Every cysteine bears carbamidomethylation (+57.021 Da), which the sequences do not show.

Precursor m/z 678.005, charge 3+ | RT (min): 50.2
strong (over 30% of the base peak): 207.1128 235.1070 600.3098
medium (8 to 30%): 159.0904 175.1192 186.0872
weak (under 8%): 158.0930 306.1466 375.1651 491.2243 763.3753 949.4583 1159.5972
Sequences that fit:
* AYANAPERPIWYPGSPSR (prob. 0.90)
Calculated mass: 2030.9963 Da
Bonds covered: 8 of 17
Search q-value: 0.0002
Observed mass: 2030.993 Da
Residues the ladder does not order: A1-Y2, N4-A5, P6-R8, P9-I10, P13-S17
Annotation: 158.0930 [y1-NH3+]; 159.0904 [immonium W]; 175.1192 [y1+]; 186.0872 [internal AN]; 207.1128 [a2+]; 235.1070 [b2+]; 306.1466 [b3+]; 491.2243 [b5+]; 600.3098 [y6+]; 763.3753 [y7+]; 949.4583 [y8+]; 1159.5972 [y10+]

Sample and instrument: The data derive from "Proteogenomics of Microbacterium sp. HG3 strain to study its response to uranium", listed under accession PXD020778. Species sampled: Microbacterium sp. The enzyme used for digestion was trypsin. The instrument used was Q Exactive HF.